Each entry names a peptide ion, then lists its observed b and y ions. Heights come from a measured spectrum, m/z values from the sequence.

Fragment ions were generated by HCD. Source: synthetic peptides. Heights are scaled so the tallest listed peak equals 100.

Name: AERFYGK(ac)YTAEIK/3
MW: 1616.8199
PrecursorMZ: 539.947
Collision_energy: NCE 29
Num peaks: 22
147.113 20 y1
201.087 9 b2
260.197 33 y2
281.166 2 y5(2+)
357.188 7 b3
362.697 8 y6(2+)
389.239 7 y3
447.727 23 b7(2+)
460.277 30 y4
476.261 5 y8(2+)
504.257 9 b4
529.259 2 b8(2+)
561.324 77 y5
579.783 7 b9(2+)
667.320 16 b5
709.377 20 y11(2+)
724.388 100 y6
773.899 15 y12(2+)
894.447 65 b7
951.515 13 y8
1057.510 8 b8
1358.638 2 b11

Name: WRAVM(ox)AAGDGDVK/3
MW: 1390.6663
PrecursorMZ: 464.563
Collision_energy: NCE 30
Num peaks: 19
147.113 20 y1
246.181 54 y2
257.150 5 b4(2+)
330.668 38 b5(2+)
343.188 3 b2
361.208 2 y3
366.187 9 b6(2+)
414.225 7 b3
418.230 23 y4
513.293 48 b4
533.257 13 y5
590.278 100 y6
603.301 2 y12(2+)
660.329 27 b5
661.315 36 y7
731.366 39 b6
732.352 38 y8
802.403 2 b7
879.388 1 y9

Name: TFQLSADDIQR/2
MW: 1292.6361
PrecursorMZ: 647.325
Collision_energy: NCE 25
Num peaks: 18
175.119 6 y1
249.123 29 b2
303.178 7 y2
359.180 2 y6(2+)
377.182 50 b3
402.696 5 y7(2+)
416.262 8 y3
490.266 13 b4
523.267 23 y9(2+)
531.289 12 y4
577.298 4 b5
596.801 4 y10(2+)
646.315 23 y5
648.335 1 b6
717.353 32 y6
804.385 100 y7
917.469 64 y8
1045.527 31 y9

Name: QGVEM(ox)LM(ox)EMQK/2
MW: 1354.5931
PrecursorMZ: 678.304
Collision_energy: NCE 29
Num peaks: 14
147.113 88 y1
186.087 55 b2
275.171 40 y2
285.156 71 b3
398.191 7 y6(2+)
406.212 48 y3
535.254 71 y4
682.290 88 y5
795.374 100 y6
942.409 67 y7
950.396 7 b8
1071.452 67 y8
1081.436 14 b9
1170.520 7 y9